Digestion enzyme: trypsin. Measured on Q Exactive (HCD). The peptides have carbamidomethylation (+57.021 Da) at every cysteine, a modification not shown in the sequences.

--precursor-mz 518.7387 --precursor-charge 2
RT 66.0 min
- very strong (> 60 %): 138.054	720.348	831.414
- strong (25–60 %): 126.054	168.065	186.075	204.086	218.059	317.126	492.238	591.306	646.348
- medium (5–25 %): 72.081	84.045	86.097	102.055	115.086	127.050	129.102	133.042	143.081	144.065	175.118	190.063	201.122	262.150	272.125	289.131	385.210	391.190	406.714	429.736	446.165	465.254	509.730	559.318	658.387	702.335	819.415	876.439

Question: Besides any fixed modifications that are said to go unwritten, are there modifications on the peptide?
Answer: No, none to report.

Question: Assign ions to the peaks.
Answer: 175.12 y1; 262.15 y2; 391.19 y3; 492.24 y4; 591.31 y5; 720.35 y6; 819.42 y7; 876.44 y8; 218.06 b2; 317.13 b3; 446.17 b4; 702.34 y6-H2O; 133.04 a1; 190.06 a2; 289.13 a3; 509.73 prec-H2O 2+; 201.12 VT internal; 72.08 immonium V; 84.05 immonium E-H2O; 102.06 immonium E

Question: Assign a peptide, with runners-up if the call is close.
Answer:
1. CGVEVTESR, probability 99%

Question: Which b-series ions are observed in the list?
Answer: b2, b3 and b4.